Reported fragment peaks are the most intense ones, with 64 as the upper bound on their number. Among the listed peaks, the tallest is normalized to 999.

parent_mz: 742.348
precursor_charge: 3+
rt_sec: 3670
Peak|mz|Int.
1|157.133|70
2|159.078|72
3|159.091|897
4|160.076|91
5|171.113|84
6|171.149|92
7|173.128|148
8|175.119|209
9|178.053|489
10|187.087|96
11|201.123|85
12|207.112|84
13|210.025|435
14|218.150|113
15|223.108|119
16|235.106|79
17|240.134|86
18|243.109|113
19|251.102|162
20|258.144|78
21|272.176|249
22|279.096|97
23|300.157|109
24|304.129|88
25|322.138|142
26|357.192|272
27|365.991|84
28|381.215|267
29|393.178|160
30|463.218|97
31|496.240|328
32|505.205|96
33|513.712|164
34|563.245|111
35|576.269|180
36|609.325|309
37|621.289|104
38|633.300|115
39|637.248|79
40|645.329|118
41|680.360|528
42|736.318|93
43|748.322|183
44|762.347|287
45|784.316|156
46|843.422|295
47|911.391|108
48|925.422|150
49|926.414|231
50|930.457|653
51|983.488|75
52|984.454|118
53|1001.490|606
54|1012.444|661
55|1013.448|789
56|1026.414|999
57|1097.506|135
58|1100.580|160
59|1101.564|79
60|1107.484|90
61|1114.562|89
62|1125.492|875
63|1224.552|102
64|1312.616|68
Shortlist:
  GGQFDKDYDVVASYAIDYAK - very high
Chemical formula: C101H145N23O34
Observed mass: 2224.022 Da
Ions assigned: 159.078 is int(AS) | 171.113 is int(VA) | 201.123 is y2-NH3 | 207.112 is int(YA-CO) | 218.150 is y2 | 223.108 is int(SY-CO) | 235.106 is int(YA) | 240.134 is int(VAS-H2O) | 243.109 is b3 | 251.102 is int(SY) | 258.144 is int(VAS) | 279.096 is int(DY) | 300.157 is int(AID) | 304.129 is int(ASY-H2O) | 322.138 is int(ASY) | 381.215 is y3 | 393.178 is int(ASYA) | 463.218 is int(YAID) | 496.240 is y4 | 505.205 is b5 | 513.712 is b9^2 | 563.245 is b10^2 | 609.325 is y5 | 633.300 is b6 | 680.360 is y6 | 748.322 is b7 | 843.422 is y7 | 911.391 is b8 | 930.457 is y8 | 983.488 is y9-H2O | 984.454 is y9-NH3 | 1001.490 is y9 | 1026.414 is b9 | 1107.484 is b10-H2O | 1125.492 is b10 | 1224.552 is b11

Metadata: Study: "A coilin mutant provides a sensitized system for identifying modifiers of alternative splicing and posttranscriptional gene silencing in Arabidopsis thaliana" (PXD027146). The sample was prepared from Arabidopsis thaliana. Conditions of this sample: strain: Col-0; material: seedlings; time: 2 weeks old. The proteins underwent trypsin digestion. Spectra from Q Exactive, fragmentation method HCD.